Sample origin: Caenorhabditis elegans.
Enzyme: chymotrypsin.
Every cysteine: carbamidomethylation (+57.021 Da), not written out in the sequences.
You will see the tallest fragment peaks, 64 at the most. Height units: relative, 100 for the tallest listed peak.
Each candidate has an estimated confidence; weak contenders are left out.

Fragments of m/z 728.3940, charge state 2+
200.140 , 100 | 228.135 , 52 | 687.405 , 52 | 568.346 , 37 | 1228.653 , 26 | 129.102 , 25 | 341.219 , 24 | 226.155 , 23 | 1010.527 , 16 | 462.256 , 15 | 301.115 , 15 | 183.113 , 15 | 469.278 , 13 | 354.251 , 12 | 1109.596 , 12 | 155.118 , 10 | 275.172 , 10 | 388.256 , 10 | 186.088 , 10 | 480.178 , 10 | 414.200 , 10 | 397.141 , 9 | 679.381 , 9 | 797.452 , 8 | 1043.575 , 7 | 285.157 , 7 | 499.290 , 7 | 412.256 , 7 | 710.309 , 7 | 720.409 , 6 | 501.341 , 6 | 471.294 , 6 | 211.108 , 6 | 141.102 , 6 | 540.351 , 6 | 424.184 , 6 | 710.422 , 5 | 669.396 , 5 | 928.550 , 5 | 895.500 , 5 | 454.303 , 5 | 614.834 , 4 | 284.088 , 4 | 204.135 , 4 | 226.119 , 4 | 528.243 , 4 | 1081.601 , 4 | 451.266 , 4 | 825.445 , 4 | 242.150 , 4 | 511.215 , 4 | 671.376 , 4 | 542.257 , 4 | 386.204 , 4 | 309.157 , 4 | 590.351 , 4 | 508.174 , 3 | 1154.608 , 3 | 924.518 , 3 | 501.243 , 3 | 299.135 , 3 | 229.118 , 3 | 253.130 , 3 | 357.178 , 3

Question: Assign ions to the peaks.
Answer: y4 462.256, y5 590.351, y6 687.405, y8 928.550, y9 1043.575, y11 1228.653, y11^2 614.834, y12^2 671.376, b2 228.135, b3 285.157, b5 528.243, y6-18 669.396, y7-18 797.452, y10-17 1154.608, b2-17 211.108, b5-17 511.215, a2 200.140, int(GQ) 186.088, int(QP) 226.119, int(PK) 226.155, int(DI) 229.118, int(IQ) 242.150, int(GQD) 301.115, int(PKK) 354.251, int(QDI) 357.178, int(IGQD) 414.200, int(PKKD) 469.278, int(KKDV) 471.294, int(PKKDV) 568.346

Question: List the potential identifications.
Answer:
#1 NIGQDIQPKKDVT (high, 99%)